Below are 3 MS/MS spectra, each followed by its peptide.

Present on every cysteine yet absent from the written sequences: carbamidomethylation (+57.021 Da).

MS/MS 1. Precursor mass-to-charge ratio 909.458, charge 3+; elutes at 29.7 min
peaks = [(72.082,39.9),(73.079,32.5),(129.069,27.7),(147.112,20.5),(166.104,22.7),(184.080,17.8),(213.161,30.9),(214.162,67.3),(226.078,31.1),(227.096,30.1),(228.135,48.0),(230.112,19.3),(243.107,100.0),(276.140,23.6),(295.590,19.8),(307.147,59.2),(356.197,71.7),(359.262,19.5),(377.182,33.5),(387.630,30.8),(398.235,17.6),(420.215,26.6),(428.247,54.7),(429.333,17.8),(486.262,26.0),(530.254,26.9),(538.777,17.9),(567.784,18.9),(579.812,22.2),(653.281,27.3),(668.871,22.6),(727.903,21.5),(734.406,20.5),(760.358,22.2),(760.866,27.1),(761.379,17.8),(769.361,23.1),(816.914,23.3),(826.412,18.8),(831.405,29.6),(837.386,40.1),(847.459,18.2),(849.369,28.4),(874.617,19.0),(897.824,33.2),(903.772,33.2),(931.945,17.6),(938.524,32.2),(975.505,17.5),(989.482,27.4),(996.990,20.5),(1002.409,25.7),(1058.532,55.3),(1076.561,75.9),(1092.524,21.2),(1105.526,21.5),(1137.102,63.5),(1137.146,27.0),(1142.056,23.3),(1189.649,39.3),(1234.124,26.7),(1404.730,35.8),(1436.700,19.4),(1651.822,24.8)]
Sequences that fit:
1. NQIASPSKDYAFNTLTQLEMDLVK (99%)
Peak annotations:
147.112	y1
359.262	y3
847.459	y7
975.505	y8
1076.561	y9
538.777	y9++
1189.649	y10
1404.730	y12
1058.532	y18++
243.107	b2
356.197	b3
1436.700	b13
769.361	b14++
996.990	b18++
1142.056	y20-NH3++
1234.124	y22-NH3++
226.078	b2-NH3
760.358	b14-H2O++
760.866	b14-NH3++
816.914	b15-H2O++
931.945	b17-NH3++
903.772	prec-NH3+++
72.082	Imm-V

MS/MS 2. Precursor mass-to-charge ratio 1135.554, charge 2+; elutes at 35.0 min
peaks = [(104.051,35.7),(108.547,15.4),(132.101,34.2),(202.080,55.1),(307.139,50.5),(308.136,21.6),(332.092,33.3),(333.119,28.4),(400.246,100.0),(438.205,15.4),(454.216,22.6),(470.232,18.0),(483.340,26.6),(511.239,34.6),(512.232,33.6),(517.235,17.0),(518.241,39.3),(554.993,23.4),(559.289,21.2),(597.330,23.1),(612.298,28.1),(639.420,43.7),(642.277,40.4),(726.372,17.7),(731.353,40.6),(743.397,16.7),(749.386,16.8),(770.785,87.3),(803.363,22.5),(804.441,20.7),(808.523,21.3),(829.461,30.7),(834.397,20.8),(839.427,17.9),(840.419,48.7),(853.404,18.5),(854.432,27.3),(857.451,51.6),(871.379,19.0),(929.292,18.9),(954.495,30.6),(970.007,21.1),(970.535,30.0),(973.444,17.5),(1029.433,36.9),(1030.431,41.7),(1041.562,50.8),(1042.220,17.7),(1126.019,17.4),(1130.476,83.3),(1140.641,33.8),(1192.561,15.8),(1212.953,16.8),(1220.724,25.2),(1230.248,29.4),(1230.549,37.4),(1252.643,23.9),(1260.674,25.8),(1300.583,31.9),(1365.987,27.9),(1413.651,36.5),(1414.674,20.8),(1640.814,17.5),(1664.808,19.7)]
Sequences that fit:
1. NSMLIANLLAVTGGCLMGFCK (98%)
Peak annotations:
307.139	y2
454.216	y3
511.239	y4
642.277	y5
1029.433	y9
1130.476	y10
1300.583	y12
1413.651	y13
1640.814	y15
202.080	b2
333.119	b3
559.289	b5
857.451	b8
970.535	b9
1041.562	b10
1140.641	b11
726.372	b7-H2O
840.419	b8-NH3
829.461	a8
104.051	Imm-M
1030.431	y9 iso1

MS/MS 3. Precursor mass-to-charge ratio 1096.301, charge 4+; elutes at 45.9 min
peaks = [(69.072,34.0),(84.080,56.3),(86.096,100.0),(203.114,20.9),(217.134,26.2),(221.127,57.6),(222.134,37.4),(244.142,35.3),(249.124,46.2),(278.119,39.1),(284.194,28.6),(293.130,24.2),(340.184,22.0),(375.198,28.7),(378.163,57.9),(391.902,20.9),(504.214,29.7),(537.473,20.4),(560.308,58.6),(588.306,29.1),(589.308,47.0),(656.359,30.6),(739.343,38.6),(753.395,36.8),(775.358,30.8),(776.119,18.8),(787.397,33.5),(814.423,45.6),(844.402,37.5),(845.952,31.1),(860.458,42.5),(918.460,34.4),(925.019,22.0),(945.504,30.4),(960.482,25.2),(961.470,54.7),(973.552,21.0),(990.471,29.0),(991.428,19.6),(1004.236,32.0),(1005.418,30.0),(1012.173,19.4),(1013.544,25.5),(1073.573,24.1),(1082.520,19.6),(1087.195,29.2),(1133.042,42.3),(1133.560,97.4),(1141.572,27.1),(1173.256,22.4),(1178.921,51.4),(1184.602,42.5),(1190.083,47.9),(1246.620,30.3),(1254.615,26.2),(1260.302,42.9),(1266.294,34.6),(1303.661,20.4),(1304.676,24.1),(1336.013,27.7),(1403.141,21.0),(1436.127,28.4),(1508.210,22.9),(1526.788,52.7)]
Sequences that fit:
1. TFEPLPFLQFINLGCNLLTELSFGTFQAWHGMQFLHK (90%)
Peak annotations:
860.458	y7
1254.615	y10
844.402	y14++
961.470	y16++
1082.520	y18++
1133.042	y19++
249.124	b2
378.163	b3
588.306	b5
945.504	b8
1073.573	b9
1403.141	y24-NH3++
814.423	b7-H2O
221.127	a2
560.308	a5
340.184	int(EPL)
375.198	int(FIN)
84.080	Imm-K-NH3
86.096	Imm-L/I

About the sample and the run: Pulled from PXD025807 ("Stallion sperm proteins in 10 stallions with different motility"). Source species: Equus caballus. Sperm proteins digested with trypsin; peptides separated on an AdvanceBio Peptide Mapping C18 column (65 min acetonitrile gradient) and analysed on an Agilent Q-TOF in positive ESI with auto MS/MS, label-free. Sample details: material: spermatozoa; method: reversed-phase UHPLC, positive ESI, Q-TOF, auto MS/MS, label-free. Proteins were cut into peptides with trypsin. For these spectra the fragmentation method was CID.